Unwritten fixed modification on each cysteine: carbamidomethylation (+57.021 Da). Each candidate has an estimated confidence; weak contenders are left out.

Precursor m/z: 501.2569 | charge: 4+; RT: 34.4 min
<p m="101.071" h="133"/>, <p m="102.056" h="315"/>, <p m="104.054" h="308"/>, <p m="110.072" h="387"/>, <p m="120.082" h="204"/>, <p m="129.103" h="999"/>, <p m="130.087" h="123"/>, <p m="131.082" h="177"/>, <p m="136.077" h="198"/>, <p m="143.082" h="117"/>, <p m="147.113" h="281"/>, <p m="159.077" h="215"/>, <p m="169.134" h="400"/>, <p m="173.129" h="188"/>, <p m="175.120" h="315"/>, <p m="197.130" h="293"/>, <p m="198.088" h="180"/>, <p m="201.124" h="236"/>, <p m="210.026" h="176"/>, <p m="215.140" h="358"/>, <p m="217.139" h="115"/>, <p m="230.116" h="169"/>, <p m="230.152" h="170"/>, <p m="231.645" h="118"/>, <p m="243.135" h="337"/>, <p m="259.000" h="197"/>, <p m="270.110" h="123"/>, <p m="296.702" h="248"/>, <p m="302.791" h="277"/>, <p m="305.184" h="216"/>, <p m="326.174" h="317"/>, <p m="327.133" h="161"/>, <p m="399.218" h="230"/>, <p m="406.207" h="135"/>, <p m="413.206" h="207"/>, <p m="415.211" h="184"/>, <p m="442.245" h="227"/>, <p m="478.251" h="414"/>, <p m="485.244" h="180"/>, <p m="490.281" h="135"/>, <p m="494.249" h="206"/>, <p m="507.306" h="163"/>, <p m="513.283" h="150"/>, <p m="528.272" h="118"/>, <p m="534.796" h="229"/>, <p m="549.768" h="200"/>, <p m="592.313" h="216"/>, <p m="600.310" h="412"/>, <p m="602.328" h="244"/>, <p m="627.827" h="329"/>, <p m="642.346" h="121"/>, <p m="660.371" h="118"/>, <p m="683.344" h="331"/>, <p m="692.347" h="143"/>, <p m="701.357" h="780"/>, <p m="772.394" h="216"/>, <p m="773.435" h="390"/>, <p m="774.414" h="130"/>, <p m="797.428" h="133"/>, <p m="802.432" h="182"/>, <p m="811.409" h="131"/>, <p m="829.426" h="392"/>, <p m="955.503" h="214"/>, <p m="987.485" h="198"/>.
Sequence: TKPVESMLEGTGATSAHGTK, 99%
Mods: none
Molecular formula: C83H140N24O31S
Theoretical neutral mass: 2000.9837 Da
Error: +7.4 ppm
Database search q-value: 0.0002
Organism: Rattus norvegicus
Measured neutral mass: 2000.998 Da
Fragment ions:
* 102.06 = immonium E
* 104.05 = immonium M
* 110.07 = immonium H
* 129.10 = y1-H2O+
* 130.09 = y1-NH3+
* 147.11 = y1+
* 230.12 = internal TGA
* 230.15 = b2+
* 305.18 = y3+
* 326.17 = internal PVE
* 406.21 = y9-H2O++
* 413.21 = internal PVES
* 415.21 = y9++
* 442.25 = y4+
* 485.24 = y11-H2O++
* 494.25 = y11++
* 513.28 = y5+
* 549.77 = y12-H2O++
* 600.31 = y6+
* 642.35 = b6+
* 683.34 = y7-H2O+
* 701.36 = y7+
* 772.39 = y8+
* 811.41 = y9-H2O+
* 829.43 = y9+
* 987.49 = y11+
Likely also present: KHQLLEADISAHEDRLK [z=4] - b4+ 507.31, y5+ 660.37, y6+ 797.43, y8+ 955.50

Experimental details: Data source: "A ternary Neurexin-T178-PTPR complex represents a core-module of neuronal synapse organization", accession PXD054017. Species in the dataset: Mus musculus and Rattus norvegicus. The protein sample was treated with trypsin for digestion. Acquired with HCD fragmentation.